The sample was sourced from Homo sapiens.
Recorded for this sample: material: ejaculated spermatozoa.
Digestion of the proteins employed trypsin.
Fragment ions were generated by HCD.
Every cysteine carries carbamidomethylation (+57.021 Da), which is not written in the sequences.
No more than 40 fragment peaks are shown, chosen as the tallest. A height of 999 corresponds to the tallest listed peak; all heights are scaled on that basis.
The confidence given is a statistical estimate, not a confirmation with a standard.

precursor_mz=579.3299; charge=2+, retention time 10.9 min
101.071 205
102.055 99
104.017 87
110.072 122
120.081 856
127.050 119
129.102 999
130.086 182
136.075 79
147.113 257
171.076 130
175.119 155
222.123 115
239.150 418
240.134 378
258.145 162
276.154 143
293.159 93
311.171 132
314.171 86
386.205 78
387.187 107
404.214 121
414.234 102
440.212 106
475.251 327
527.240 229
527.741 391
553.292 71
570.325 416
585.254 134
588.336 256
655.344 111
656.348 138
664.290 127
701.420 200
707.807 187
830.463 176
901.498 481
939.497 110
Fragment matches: a1 = 101.071; imm(E) = 102.055; y1-H2O = 129.102; y1-NH3 = 130.086; y1 = 147.113; b2-H2O = 239.150; b2-NH3 = 240.134; y2-H2O = 258.145; y2 = 276.154; b3-NH3 = 311.171; int(AEL) = 314.171; y3-H2O = 386.205; y3-NH3 = 387.187; y3 = 404.214; b4-NH3 = 440.212; y4 = 475.251; b5 = 570.325; y5 = 588.336; y6 = 701.420; y7 = 830.463; y8 = 901.498
Call: QKAELLAQEK (prob. 0.99)
Modified residues: none
Chemical formula: C50H88N14O17
Theoretical neutral mass: 1156.6452 Da
Error: +0.1 ppm
Bond coverage: 8 of 9
From protein: Cilia- and flagella-associated protein 45 (CFAP45, Q9UL16)
Location: 325-334
Organism: Homo sapiens
Stretches of unproven order: Q1-K2